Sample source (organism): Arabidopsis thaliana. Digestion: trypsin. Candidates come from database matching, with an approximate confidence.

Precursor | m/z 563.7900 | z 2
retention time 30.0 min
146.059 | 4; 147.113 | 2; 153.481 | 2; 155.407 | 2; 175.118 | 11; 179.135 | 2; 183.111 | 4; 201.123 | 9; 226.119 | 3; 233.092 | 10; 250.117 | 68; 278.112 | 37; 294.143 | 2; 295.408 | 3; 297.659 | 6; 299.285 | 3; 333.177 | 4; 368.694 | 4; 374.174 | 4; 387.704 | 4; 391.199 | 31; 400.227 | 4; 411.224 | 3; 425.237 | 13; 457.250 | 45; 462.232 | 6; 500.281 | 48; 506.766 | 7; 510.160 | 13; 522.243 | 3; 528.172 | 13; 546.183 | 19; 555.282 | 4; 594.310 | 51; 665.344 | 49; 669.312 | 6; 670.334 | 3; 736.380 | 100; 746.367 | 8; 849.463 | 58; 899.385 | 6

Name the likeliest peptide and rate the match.
NYLAAHGGPAR, probability 0.99

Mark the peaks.
- y1, 175.118
- y4, 400.227
- y5, 457.250
- y6, 594.310
- y6++, 297.659
- y7, 665.344
- y7++, 333.177
- y8, 736.380
- y8++, 368.694
- y9, 849.463
- y9++, 425.237
- y10++, 506.766
- b2, 278.112
- b3, 391.199
- b4, 462.232
- b6, 670.334
- b3-NH3, 374.174
- a2, 250.117
- prec-NH3++, 555.282
- GPA internal, 226.119

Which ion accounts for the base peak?
The ion y8 gives the peak at m/z 736.380; it corresponds to the last 8 residues (AAHGGPAR), charge 1+.

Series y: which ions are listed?
y1, y4, y5, y6, y7, y8, y9 and y10.